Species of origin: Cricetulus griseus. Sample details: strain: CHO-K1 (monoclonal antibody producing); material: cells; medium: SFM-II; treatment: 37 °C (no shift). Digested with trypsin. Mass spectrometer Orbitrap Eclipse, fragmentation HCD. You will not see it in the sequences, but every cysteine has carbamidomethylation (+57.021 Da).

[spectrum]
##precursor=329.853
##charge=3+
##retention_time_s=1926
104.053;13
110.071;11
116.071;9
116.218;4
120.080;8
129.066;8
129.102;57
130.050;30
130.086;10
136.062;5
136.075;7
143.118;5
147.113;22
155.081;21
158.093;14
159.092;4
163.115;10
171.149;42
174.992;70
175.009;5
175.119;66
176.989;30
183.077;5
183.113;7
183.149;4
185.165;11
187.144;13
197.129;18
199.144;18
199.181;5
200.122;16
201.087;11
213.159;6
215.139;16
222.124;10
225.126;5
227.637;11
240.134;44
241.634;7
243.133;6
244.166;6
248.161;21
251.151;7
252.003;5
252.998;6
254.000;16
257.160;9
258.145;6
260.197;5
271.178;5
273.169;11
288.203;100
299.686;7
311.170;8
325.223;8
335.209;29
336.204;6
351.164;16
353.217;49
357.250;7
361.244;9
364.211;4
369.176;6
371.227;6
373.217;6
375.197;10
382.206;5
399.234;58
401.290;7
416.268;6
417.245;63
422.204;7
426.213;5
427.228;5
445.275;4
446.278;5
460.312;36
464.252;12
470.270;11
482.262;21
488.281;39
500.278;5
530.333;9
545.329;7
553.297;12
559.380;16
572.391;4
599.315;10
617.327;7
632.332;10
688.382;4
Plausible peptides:
* EKIEAELR (99%)
Mods: none
Monoisotopic mass: 986.5397 Da
Bond coverage: 6 of 7
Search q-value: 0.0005
Source protein: 14-3-3 protein zeta/delta (Ywhaz, G3HKZ1)
Organism: Cricetulus griseus
Precursor neutral mass: 986.537 Da
Residues whose order the peaks leave open: E1-K2
Fragment ions:
* 175.119 = y1
* 288.203 = y2
* 417.245 = y3
* 488.281 = y4
* 617.327 = y5
* 258.145 = b2
* 371.227 = b3
* 158.093 = y1-NH3
* 271.178 = y2-NH3
* 399.234 = y3-H2O
* 200.122 = y3-H2O++
* 470.270 = y4-H2O
* 599.315 = y5-H2O
* 240.134 = b2-H2O
* 353.217 = b3-H2O
* 482.262 = b4-H2O
* 241.634 = b4-H2O++
* 553.297 = b5-H2O